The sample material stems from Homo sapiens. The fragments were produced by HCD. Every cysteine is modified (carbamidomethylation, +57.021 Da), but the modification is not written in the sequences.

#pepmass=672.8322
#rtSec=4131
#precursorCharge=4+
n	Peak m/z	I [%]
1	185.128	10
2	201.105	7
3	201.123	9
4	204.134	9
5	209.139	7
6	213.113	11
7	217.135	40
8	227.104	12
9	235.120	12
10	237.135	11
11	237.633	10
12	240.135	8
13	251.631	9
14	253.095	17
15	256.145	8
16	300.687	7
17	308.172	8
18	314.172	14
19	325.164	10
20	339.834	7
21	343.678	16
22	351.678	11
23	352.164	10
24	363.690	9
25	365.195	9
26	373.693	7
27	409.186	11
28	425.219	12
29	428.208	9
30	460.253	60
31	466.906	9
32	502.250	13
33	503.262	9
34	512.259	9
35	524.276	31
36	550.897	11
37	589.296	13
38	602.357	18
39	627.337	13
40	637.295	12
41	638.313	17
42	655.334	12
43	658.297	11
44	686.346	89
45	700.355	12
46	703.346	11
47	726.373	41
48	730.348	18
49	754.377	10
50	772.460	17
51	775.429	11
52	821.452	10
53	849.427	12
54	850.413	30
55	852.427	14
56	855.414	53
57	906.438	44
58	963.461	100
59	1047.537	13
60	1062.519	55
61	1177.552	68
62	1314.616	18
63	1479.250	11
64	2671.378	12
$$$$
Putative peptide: MPHGLGHFLGIDVHDVGGYPEGVER
Confidence: 90%
Error: +3.1 ppm
Explained intensity: 51%
Backbone bonds with an ion: 11 of 24
From protein: Xaa-Pro dipeptidase (PEPD, P12955)
Location: 364-388
Precursor neutral mass: 2687.300 Da
Stretches of unproven order: M1-H7, F8-G10, I11-D12, G18-Y19, G22-R25
Peak assignments: 963.461 -> y9, 686.346 -> y6, 1177.552 -> y11, 460.253 -> y4, 1062.519 -> y10, 906.438 -> y8, 730.348 -> b7, 1314.616 -> y12, 253.095 -> HD internal, 638.313 -> b12(2+), 343.678 -> y6(2+), 589.296 -> y5, 1047.537 -> b10, 235.120 -> PH internal, 227.104 -> PE internal, 409.186 -> HDVG internal, 237.135 -> VH internal, 352.164 -> DVH internal, 365.195 -> HGLG internal, 308.172 -> HGL internal, 209.139 -> VH-CO internal, 201.105 -> a2